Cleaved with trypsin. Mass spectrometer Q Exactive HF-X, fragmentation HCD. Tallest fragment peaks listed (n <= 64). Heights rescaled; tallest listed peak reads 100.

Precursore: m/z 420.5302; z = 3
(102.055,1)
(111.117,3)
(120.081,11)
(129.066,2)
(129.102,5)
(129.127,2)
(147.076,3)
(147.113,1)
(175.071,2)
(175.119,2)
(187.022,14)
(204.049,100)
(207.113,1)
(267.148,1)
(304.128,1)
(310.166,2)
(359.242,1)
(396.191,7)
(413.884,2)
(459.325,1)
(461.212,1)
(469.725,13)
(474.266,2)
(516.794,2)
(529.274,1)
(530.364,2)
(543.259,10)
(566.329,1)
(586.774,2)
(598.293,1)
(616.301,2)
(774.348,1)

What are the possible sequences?
  SSFFGDRGSGSR | 99%

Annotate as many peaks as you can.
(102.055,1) unknown
(111.117,3) unknown
(120.081,11) immonium F
(129.066,2) unknown
(129.102,5) unknown
(129.127,2) unknown
(147.076,3) a_2
(147.113,1) unknown
(175.071,2) b_2
(175.119,2) y_1
(187.022,14) unknown
(204.049,100) unknown
(207.113,1) unknown
(267.148,1) unknown
(304.128,1) b_3-18
(310.166,2) y_6(2+)
(359.242,1) unknown
(396.191,7) y_8(2+)
(413.884,2) unknown
(459.325,1) unknown
(461.212,1) y_9-17(2+)
(469.725,13) y_9(2+)
(474.266,2) unknown
(516.794,2) unknown
(529.274,1) unknown
(530.364,2) unknown
(543.259,10) y_10(2+)
(566.329,1) unknown
(586.774,2) y_11(2+)
(598.293,1) unknown
(616.301,2) unknown
(774.348,1) y_8-17
Another precursor seems to contribute: ERSGVSLAALKK/3 at m/z 420.25, with 147.11 = y_1, 459.33 = y_4, 529.27 = b_5, 530.36 = y_5, 616.30 = b_6